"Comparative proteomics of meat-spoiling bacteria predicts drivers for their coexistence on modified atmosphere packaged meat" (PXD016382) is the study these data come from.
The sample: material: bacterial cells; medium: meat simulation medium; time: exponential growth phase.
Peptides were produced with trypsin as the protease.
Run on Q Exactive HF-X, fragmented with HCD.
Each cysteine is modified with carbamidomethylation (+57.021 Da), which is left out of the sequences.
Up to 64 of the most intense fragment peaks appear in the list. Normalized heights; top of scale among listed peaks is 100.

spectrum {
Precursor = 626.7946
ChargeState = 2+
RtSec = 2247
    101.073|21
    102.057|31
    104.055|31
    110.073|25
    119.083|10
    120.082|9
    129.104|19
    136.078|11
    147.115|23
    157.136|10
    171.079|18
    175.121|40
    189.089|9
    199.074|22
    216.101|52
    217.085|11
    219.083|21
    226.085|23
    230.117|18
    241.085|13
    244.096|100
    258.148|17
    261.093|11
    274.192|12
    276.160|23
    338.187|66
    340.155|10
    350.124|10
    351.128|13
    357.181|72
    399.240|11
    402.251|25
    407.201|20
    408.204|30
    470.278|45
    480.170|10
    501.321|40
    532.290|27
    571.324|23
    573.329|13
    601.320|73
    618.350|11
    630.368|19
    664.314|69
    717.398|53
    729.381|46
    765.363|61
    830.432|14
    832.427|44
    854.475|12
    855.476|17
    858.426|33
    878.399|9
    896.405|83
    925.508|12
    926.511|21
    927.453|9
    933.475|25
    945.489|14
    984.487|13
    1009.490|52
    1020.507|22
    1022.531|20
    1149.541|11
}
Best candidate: NELMTPNDYR
Conf.: confident, 99%
Other contenders: none close
Chemical formula: C52H81N15O19S; Monoisotopic mass: 1251.5554 Da; Error: +15.4 ppm; Explained intensity: 41%; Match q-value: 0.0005; Source protein: ATP-dependent DNA helicase (pcrA, A0AAW8R718); Precursor neutral mass: 1251.575 Da
Assigned peaks: {"imm E": 102.057, "imm M": 104.055, "imm Y": 136.078, "y1": 175.121, "a2": 216.101, "b2-H2O": 226.085, "b2": 244.096, "y2": 338.187, "b3-NH3": 340.155, "b3": 357.181, "y5": 664.314, "y6": 765.363, "y7-H2O": 878.399, "y7": 896.405, "y8": 1009.490}
Looks chimeric with: RLEAMQESTDSEVQVR/3 at m/z 626.65, with y2 274.192, b3 399.240, y3 402.251, b4 470.278, y4 501.321, b5 601.320, y5 630.368, y6 717.398, b6 729.381, y7 832.427, b7 858.426, y8 933.475, y9 1020.507